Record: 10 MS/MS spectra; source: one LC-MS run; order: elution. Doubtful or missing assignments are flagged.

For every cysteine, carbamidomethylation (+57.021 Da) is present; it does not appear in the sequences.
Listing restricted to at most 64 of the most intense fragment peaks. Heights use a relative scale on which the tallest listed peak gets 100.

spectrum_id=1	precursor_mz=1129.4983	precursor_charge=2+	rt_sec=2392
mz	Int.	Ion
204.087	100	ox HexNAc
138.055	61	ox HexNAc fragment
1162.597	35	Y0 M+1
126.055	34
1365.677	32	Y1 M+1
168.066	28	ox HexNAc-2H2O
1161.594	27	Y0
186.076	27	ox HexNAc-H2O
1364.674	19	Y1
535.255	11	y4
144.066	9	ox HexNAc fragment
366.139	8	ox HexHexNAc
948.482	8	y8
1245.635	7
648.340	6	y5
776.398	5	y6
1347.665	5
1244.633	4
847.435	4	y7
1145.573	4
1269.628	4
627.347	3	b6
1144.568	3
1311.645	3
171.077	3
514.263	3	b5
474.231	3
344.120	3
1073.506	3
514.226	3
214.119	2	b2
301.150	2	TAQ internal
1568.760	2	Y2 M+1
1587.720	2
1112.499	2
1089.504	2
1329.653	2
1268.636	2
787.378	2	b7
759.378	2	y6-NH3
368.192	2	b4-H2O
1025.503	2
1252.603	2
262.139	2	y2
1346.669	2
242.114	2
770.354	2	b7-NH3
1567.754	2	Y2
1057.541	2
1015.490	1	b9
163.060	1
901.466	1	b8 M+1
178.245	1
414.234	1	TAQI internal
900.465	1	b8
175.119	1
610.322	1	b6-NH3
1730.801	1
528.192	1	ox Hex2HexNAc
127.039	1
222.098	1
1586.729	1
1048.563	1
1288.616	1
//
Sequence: N[+1095.3966]VTAQICIDK via the M+1 peak
Posterior probability: 90%
Cleavages seen: 8 of 9
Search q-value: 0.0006
Residues the ladder does not order: N1-V2

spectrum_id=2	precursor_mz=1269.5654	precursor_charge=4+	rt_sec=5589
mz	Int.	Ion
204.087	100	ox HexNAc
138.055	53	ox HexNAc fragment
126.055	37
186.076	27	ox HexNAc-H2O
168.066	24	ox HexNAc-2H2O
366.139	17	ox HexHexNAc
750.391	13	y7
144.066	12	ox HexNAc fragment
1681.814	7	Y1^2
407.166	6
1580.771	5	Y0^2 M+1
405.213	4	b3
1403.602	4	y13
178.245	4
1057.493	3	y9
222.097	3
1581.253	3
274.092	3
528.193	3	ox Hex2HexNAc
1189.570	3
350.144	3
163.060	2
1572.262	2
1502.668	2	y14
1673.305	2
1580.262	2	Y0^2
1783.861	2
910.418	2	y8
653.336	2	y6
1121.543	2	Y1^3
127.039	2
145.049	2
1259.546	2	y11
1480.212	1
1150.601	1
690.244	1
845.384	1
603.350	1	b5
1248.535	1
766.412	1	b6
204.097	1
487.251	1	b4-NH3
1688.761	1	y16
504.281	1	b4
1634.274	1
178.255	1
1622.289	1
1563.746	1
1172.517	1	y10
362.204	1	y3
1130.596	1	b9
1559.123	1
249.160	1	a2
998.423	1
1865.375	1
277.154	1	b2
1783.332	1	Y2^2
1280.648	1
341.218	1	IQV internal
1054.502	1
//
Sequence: YIQVVYLHNNNISVVGSSDFCPPGHNTK, glycosylated (about 1915 Da of glycan, composition uncertain), taking the precursor as the M+1 isotope peak
Posterior probability: 90%

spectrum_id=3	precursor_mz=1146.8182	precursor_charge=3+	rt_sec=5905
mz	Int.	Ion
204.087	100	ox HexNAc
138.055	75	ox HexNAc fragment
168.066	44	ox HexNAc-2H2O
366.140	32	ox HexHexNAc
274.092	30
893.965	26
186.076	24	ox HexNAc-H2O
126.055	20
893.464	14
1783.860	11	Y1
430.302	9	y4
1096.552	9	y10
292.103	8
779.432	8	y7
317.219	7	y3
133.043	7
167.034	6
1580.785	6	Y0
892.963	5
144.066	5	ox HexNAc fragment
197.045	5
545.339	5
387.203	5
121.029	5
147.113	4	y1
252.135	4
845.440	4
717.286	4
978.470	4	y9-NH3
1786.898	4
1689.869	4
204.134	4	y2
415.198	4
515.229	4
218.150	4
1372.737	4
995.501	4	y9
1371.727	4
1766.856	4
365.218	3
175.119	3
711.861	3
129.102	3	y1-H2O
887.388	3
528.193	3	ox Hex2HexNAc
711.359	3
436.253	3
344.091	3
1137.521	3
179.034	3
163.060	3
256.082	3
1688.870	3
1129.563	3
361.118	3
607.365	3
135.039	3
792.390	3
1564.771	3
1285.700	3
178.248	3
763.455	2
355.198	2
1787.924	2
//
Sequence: EAGNITTDGYEILGK, glycosylated (about 1858 Da of glycan, composition uncertain)
Posterior probability: 90%

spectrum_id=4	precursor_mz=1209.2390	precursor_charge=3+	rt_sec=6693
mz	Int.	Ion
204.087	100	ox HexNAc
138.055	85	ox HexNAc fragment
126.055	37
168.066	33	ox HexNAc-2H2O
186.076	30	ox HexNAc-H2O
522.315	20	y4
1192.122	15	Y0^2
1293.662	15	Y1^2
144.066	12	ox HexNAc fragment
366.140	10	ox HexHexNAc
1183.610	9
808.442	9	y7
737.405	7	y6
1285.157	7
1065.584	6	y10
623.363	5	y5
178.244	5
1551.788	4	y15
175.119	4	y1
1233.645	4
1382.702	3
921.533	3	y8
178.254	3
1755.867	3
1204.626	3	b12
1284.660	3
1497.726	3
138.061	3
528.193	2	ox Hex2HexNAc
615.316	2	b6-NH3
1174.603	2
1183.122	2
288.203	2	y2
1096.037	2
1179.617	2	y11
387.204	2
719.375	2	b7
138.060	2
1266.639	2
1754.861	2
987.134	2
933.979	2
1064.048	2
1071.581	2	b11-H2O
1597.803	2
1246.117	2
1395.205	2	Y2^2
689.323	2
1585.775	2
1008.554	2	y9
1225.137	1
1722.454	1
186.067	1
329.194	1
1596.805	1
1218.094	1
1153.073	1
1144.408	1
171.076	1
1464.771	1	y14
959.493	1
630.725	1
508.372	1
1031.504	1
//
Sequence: LGLSFNSISAVDNGSLANTPHLR plus an N-glycan near 1241 Da; its composition is open, taking the precursor as the M+1 isotope peak
Posterior probability: 90%

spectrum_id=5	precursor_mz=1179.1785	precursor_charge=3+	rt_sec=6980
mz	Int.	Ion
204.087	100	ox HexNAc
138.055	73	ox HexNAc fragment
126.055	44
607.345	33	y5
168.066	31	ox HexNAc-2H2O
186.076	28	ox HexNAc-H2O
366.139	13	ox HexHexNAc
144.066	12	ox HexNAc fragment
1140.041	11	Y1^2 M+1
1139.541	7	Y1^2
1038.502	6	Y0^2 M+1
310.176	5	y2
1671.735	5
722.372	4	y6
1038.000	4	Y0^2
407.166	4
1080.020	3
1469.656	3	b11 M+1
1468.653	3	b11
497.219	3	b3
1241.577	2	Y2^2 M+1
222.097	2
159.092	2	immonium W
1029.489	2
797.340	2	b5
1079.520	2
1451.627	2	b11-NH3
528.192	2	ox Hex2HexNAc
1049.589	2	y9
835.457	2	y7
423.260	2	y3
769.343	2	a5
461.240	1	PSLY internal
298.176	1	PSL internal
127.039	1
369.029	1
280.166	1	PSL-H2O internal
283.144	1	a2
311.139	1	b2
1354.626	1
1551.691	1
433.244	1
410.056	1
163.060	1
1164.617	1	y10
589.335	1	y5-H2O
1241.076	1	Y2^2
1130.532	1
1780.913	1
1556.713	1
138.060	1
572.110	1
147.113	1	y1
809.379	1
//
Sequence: YFWYHN[+1460.5288]DTLLDPSLYK
Posterior probability: 90%
Cleavages seen: 11 of 15
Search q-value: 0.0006
Residues the ladder does not order: Y1-F2, Y4-H5, T8-L9, P12-S13

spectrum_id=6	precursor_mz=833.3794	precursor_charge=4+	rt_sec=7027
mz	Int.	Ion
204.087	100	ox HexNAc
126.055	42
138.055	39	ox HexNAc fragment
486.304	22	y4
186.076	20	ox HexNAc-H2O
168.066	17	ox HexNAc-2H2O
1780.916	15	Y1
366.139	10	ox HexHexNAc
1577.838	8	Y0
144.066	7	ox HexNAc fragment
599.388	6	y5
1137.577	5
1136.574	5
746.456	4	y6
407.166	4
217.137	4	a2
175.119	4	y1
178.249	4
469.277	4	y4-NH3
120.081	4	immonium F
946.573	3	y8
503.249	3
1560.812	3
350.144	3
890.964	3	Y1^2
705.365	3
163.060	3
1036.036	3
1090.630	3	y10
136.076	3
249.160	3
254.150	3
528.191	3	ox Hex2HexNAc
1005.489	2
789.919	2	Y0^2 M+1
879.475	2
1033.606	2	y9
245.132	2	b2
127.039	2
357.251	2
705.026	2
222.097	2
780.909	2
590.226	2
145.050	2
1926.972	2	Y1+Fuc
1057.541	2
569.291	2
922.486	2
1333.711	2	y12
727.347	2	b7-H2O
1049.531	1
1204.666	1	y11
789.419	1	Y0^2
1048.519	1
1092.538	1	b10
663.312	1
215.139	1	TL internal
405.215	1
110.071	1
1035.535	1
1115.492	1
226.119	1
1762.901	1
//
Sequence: MIENGSLSFLPTLR with an N-glycan of about 1753 Da, composition not settled
Posterior probability: 90%

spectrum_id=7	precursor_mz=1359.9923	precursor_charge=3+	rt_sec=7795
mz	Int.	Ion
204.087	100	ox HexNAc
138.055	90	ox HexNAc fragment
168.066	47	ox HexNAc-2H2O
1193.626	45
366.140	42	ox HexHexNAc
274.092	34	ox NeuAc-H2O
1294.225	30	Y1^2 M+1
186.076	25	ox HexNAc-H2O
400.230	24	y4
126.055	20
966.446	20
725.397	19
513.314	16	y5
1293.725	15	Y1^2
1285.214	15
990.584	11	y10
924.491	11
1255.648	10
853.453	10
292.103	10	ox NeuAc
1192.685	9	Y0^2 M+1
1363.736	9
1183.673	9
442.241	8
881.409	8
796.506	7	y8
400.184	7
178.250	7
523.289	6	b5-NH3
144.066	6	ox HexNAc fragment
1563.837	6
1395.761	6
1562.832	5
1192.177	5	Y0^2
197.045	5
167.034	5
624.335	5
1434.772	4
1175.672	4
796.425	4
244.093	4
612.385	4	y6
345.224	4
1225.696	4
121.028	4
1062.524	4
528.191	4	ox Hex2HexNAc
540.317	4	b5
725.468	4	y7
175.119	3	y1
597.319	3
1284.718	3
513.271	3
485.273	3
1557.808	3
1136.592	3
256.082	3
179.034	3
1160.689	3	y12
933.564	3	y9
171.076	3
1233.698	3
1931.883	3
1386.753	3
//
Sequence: QLINALQINNTAVGHALVLPAGR carrying about 1695 Da of N-glycan of unsettled composition
Posterior probability: 90%

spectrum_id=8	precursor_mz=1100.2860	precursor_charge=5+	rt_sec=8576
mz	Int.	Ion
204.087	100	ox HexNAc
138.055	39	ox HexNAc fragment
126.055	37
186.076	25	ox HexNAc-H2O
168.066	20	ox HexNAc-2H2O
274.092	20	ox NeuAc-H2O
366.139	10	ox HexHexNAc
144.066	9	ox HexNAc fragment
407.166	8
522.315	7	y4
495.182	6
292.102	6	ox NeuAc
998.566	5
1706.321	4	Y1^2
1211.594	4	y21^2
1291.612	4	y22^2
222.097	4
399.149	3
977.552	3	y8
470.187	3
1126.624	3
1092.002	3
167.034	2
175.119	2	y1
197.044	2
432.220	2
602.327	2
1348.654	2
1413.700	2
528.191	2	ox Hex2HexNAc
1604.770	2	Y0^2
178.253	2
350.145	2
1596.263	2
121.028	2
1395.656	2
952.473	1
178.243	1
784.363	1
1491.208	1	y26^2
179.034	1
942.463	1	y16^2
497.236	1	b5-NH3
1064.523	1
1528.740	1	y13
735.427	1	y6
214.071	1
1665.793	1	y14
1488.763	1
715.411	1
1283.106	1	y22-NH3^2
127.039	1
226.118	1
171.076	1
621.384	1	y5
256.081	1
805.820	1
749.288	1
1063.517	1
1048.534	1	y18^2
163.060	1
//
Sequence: INGTQICPNDLVAFHDFSSDLENVPHLR plus an N-glycan near 2288 Da; its composition is open, taking the precursor as the M+1 isotope peak
Posterior probability: 90%

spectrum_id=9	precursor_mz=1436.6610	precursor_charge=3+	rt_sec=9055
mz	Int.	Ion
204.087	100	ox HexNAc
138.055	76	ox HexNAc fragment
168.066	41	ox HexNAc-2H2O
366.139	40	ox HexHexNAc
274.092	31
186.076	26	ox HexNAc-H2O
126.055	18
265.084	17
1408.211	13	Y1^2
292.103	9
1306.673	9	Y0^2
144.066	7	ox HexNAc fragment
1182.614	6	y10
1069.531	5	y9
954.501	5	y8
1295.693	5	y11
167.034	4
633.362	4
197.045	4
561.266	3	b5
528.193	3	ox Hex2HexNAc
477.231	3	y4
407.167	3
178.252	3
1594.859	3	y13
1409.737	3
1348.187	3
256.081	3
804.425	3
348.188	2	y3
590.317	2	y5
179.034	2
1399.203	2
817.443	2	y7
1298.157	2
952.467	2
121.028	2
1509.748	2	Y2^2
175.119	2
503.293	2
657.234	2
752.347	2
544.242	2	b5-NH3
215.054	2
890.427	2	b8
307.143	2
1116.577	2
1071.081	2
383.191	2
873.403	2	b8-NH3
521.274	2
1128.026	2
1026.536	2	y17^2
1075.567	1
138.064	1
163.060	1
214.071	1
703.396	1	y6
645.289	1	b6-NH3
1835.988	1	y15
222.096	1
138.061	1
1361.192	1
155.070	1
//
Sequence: AFENVTDLQWLILDHNLLENSK carrying about 1696 Da of N-glycan of unsettled composition
Posterior probability: 90%

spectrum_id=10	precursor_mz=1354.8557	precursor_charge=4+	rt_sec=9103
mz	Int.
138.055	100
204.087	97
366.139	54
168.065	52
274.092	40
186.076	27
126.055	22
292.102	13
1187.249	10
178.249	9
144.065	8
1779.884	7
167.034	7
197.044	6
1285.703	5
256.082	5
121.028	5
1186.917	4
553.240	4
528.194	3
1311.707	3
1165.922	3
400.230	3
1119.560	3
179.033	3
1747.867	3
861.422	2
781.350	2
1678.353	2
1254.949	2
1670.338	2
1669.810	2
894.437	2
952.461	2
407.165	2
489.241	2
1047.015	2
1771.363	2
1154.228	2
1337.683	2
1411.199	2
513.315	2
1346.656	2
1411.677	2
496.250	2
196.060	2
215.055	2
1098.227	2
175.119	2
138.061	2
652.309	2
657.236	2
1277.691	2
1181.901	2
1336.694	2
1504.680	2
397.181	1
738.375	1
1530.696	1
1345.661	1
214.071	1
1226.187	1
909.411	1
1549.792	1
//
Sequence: unidentified

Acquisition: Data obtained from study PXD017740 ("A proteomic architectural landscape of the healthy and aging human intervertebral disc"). Sample: Homo sapiens. Pulverised disc tissue extracted with 4M GuHCl, ethanol precipitated, reduced/alkylated, trypsin/LysC digested, high-pH reversed-phase fractionated into 4 fractions; nanoLC C18 50 cm, Orbitrap Fusion Lumos, positive DDA, HCD, label-free MaxQuant LFQ. Sample conditions: material: intervertebral disc; extract: 4M guanidine hydrochloride extract, tryptic peptides; fraction: high pH reversed-phase fraction 2. Protein cleavage by trypsin. The peptide ions were fragmented by HCD; the mass spectrometer was Orbitrap Fusion Lumos.